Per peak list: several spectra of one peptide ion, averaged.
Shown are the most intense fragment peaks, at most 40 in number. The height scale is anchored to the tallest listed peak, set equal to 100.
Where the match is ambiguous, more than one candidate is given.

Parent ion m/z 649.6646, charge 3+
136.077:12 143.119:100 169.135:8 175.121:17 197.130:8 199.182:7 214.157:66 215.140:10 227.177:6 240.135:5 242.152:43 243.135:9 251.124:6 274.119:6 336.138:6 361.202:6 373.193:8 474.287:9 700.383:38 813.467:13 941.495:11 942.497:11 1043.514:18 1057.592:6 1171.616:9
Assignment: [Carbamidomethyl]-LAMFGAQKDDLPEIWR, very strong, 98%
PTMs: carbamidomethylation on the N-terminus
Intensity explained: 80%
Protein's organism: Escherichia coli
Stretches of unproven order: L1-A2, F4-Q7, P12-E13
Labelled peaks: 175.121 y1, 361.202 y2, 474.287 y3, 700.383 y5, 813.467 y6, 1043.514 y8, 1171.616 y9, 242.152 b2, 373.193 b3, 143.119 a1, 214.157 a2, 215.140 EI-28 internal, 243.135 EI internal, 336.138 MFG internal

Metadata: The sample was obtained from Escherichia coli. Fragmentation: HCD.